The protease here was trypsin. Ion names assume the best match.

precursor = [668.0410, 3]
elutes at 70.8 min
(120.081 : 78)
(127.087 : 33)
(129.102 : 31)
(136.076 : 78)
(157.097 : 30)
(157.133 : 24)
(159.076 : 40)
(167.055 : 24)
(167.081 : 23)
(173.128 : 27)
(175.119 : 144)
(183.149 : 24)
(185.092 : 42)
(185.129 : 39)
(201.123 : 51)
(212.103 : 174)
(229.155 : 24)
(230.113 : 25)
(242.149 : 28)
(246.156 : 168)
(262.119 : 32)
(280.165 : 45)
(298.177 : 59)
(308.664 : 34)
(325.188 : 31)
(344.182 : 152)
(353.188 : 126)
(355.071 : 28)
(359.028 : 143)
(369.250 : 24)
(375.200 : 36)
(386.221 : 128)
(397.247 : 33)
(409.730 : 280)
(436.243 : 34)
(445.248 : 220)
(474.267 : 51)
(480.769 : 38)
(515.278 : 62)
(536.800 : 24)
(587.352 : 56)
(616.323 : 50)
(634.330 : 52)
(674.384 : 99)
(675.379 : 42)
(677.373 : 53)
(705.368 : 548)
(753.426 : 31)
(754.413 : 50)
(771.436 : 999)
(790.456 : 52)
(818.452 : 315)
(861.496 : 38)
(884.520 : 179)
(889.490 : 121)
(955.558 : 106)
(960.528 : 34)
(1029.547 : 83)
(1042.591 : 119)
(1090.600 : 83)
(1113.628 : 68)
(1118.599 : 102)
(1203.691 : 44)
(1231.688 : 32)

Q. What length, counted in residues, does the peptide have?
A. The peptide has 20 residues.

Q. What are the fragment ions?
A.
175.119	y1 +R
246.156	y2 +A
375.200	y3 +E
474.267	y4 +V
587.352	y5 +L
674.384	y6 +S
771.436	y7 +P
386.221	y7++
884.520	y8 +L
955.558	y9 +A
1042.591	y10 +S
1113.628	y11 +A
634.330	b6
705.368	b7 +A
353.188	b7++
818.452	b8 +L
409.730	b8++
889.490	b9 +A
445.248	b9++
960.528	b10 +A
480.769	b10++
1118.599	b12 +SA
1231.688	b13 +L
753.426	y7-H2O
754.413	y7-NH3
616.323	b6-H2O
308.664	b6-H2O++
344.182	b7-H2O++
436.243	b9-H2O++
1029.547	b11-H2O
515.278	b11-H2O++
677.373	a7
790.456	a8
861.496	a9
1090.600	a12
1203.691	a13
157.097	internal-PS-CO
157.133	internal-AL-CO
159.076	internal-AS
167.081	internal-PS-H2O
173.128	internal-SL-CO
185.092	internal-PS
185.129	internal-AL
201.123	internal-SL
212.103	internal-ASA-H2O
230.113	internal-ASA
280.165	internal-LPS-H2O
298.177	internal-LPS
397.247	internal-PSLV
120.081	imm(F)

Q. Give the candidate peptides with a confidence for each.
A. RFATASALAASALPSLVEAR, 99%

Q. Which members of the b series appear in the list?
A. b6, b7, b8, b9, b10, b12 and b13.

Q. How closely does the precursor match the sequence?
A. Calc. m/z 668.0409, error +0.2 ppm.

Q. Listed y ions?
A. y1, y2, y3, y4, y5, y6, y7, y8, y9, y10 and y11.

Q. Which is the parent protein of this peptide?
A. Ras2 (PTSG_04610, F2U7X6, Salpingoeca rosetta), residues 121 to 140.